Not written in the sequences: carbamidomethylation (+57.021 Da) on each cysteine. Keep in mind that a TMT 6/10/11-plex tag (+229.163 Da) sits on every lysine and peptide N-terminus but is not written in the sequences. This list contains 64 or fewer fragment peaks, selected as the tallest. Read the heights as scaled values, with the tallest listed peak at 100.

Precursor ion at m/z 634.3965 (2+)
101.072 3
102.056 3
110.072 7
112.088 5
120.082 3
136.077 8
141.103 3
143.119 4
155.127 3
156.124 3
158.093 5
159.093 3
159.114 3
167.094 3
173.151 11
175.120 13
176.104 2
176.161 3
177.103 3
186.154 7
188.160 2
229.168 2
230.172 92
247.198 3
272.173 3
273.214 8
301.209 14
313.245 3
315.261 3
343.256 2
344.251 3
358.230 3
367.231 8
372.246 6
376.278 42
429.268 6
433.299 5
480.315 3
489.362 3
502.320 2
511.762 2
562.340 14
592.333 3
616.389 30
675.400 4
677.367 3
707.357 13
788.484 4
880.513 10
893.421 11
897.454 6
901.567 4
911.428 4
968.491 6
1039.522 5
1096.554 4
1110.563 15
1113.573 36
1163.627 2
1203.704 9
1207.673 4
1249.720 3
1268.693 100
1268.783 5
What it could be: {"HIIGQNK": "90%"}
Elemental formula: C51[13C]8H100N14[15N]2O14
Matched intensity: 28%
Bond coverage: 4 of 6
Precursor neutral mass: 1266.778 Da
Residues whose order the peaks leave open: G4-N6
What each peak is: 101.072 (Q immonium); 110.072 (H immonium); 230.172 (intact tag); 367.231 (b1); 376.278 (y1); 480.315 (b2); 675.400 (y4); 788.484 (y5); 901.567 (y6)

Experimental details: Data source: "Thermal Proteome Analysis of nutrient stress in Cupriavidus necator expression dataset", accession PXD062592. This one is from Cupriavidus necator H16. Experimental condition: strain: H16; material: cells. Proteolysis: trypsin. For these measurements the instrument was Q Exactive. Fragment peaks have been charge-reduced to 1+ wherever their charge could be determined.